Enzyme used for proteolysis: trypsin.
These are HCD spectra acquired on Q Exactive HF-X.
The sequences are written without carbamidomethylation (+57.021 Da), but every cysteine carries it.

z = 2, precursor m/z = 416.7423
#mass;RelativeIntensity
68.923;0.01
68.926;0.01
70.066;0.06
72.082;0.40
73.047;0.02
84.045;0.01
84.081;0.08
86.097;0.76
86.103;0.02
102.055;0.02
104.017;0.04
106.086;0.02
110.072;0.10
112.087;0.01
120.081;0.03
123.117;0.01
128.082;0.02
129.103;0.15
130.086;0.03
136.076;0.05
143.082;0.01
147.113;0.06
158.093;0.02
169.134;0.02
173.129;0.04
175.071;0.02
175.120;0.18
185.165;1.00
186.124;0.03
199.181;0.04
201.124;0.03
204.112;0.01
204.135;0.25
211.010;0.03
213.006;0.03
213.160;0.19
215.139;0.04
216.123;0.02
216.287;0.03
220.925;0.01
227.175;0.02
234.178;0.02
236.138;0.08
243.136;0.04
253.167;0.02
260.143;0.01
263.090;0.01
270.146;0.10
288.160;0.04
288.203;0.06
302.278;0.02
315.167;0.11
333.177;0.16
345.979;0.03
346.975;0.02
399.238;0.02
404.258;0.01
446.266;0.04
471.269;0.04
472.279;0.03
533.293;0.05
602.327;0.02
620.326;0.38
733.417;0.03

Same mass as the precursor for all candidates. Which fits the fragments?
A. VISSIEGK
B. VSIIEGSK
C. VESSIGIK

The answer is A. Totals of matched b and y ions: 8 for A, 3 for B and 2 for C.

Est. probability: 99%
Peak identities:
ion	m/z
y1	147.113
y2	204.135
y3	333.177
y4	446.266
y5	533.293
y6	620.326
y7	733.417
b2	213.160
y1-H2O	129.103
y1-NH3	130.086
y2-H2O	186.124
y3-H2O	315.167
a2	185.165
int. IS-CO	173.129
int. SS	175.071
int. IS	201.124
int. IE-CO	215.139
int. IE	243.136
V immonium	72.082
E-H2O immonium	84.045
K-NH3 immonium	84.081
L/I immonium	86.097
E immonium	102.055